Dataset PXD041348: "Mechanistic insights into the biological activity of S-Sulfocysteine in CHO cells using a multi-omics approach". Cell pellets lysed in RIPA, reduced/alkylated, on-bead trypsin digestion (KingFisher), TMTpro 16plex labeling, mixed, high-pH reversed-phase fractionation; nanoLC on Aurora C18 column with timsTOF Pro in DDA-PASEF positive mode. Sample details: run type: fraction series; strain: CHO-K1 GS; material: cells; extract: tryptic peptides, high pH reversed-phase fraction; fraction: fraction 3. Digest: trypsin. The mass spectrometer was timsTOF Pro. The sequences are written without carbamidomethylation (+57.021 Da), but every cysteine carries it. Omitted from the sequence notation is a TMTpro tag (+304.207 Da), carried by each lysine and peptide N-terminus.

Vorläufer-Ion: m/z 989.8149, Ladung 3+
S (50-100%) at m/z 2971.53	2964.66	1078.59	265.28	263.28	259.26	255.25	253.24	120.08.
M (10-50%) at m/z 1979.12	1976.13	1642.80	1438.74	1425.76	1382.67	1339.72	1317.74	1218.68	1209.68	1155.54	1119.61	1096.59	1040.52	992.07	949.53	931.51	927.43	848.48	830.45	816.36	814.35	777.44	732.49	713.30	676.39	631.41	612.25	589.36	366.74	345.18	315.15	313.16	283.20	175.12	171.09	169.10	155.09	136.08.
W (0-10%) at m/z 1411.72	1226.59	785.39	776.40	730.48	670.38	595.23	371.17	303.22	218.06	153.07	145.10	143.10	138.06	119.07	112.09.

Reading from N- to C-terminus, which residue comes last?
It is arginine (R).

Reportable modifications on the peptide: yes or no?
No, none to report.

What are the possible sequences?
GQVSTATFLESCGVADLITTCYGGR (high)

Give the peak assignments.
175.12 (y1), 612.25 (y5), 713.30 (y6), 814.35 (y7), 927.43 (y8), 1040.52 (y9), 1155.54 (y10), 1226.59 (y11), 1382.67 (y13), 589.36 (b3), 676.39 (b4), 777.44 (b5), 848.48 (b6), 949.53 (b7), 1096.59 (b8), 1209.68 (b9), 1425.76 (b11), 1642.80 (b13), 595.23 (y5-17), 931.51 (b7-18), 1078.59 (b8-18), 112.09 (immonium R-17), 120.08 (immonium F), 136.08 (immonium Y)

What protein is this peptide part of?
Glycerol-3-phosphate dehydrogenase [NAD(+)] (H671_4g11985, A0A061I8K8), residues 172 to 196; the same sequence is also encoded elsewhere (other genes: 2).